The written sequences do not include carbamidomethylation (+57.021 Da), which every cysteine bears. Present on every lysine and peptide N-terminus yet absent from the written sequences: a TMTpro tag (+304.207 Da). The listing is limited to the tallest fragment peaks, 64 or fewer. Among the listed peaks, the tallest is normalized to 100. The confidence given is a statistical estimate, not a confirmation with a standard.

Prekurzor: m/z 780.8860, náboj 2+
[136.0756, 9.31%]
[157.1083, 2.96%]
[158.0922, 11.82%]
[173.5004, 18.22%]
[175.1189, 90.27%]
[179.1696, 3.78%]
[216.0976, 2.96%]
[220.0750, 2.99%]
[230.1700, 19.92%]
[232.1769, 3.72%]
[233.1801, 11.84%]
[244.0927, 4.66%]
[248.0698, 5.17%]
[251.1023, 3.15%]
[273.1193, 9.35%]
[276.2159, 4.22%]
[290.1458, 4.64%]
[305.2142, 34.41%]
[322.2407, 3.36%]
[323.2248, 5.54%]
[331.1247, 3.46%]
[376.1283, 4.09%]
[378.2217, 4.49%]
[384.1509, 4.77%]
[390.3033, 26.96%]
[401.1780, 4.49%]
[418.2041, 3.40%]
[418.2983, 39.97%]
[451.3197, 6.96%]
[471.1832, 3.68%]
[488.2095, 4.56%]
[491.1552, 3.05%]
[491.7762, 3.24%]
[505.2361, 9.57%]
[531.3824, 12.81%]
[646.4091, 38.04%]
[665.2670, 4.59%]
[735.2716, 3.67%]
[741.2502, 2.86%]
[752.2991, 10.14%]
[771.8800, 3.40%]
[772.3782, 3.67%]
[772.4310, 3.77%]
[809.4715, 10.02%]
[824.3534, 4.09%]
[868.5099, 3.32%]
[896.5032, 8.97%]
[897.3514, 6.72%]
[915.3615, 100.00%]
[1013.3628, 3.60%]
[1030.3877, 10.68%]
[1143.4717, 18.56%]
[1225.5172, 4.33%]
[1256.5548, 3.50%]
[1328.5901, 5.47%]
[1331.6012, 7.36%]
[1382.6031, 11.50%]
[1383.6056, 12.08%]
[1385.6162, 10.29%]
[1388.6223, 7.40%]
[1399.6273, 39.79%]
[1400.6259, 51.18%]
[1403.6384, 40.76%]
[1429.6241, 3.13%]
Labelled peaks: Y immonium 136.0756, y1-H2O 157.1083, y1-NH3 158.0922, y1 175.1189, int SQ 216.0976, int SC-CO 220.0750, int QD 244.0927, int SC 248.0698, int YS 251.1023, y2-NH3 273.1193, y2 290.1458, intact tag 305.2142, int SQD 331.1247, int CSQ 376.1283, a1 390.3033, y3-NH3 401.1780, y3 418.2041, b1 418.2983, y4-NH3 488.2095, int CSQD 491.1552, y4 505.2361, b2 531.3824, b3 646.4091, y5 665.2670, y6-NH3 735.2716, y6 752.2991, prec-H2O++ 771.8800, prec-NH3++ 772.3782, b4 809.4715, a5 868.5099, b5 896.5032, y7-H2O 897.3514, y7 915.3615, y8-NH3 1013.3628, y8 1030.3877, y9 1143.4717
Peptide: ILDYSCSQDR
Confidence in the match: 99%
Calculated monoisotopic mass: 1559.7574 Da
Mass error: -0.0 ppm
Explained intensity: 63%
Bonds covered: 9 of 9
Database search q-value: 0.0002
Observed mass: 1559.757 Da

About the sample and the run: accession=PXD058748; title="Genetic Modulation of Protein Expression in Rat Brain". Source organism: Rattus norvegicus. Conditions of this sample: material: whole brain. Digestion: trypsin. Instrument and fragmentation method: Orbitrap Fusion, HCD.